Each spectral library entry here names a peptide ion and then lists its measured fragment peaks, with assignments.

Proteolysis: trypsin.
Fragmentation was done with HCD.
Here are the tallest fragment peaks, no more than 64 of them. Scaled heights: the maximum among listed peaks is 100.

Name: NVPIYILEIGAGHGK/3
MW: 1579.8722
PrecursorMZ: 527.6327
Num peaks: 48
157.134 8
169.098 16
175.120 7
183.113 3
183.149 50
186.124 100 a2
186.145 6
188.700 4
199.180 5
204.135 4 y2
207.113 6
211.144 35
214.118 20 b2
215.140 5
229.500 5
233.165 8
235.108 5
243.135 8
249.128 6
249.160 47
277.154 26
341.194 6 y3
374.208 31 internal PIY
398.217 7 y4
406.195 6
459.299 9
469.246 5 y5
487.292 15 internal PIYI
491.278 3
508.264 4
518.297 11
519.282 8 internal YILE
600.381 8 internal PIYIL
639.360 14 y7
665.364 24
730.417 5
750.392 6 y8-18
768.400 19 y8
778.447 38
863.482 5 y9-18
881.478 25 y9
882.495 10
891.519 5
897.450 6
994.564 9 y10
1044.505 5
1157.635 24 y11
1270.690 7
P(correct): 0.99

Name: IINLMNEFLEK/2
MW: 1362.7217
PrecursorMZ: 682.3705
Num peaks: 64
147.113 11 y1
155.118 5
157.134 83
175.119 17
183.112 9
185.129 45
199.181 68 a2
200.140 45
211.108 6
215.141 4
227.177 21 b2
228.135 51
234.124 5
244.094 4
249.160 4
256.130 6
258.146 5 y2-18
276.167 9
299.172 61
341.219 27 b3
347.206 12
375.136 5
384.262 6
389.240 7 y3
391.163 6
460.289 32
464.249 7
509.275 5
510.276 5
536.309 10 y4
575.315 28
576.319 29
665.352 7 y5
674.366 4
688.402 25
689.404 41
779.396 17 y6
835.469 20
836.473 52
837.476 52
910.436 27 y7
933.496 12
934.487 11
949.513 22
950.516 73
951.517 100
962.493 6
1023.525 11 y8
1047.581 5
1063.605 21
1064.602 42
1074.585 8
1120.543 5 y9-17
1137.565 37 y9
1144.601 4
1160.620 5
1161.611 13
1177.644 15
1178.644 47
1189.592 4
1250.634 4
1251.656 4
1302.691 14
1303.711 4
P(correct): 0.99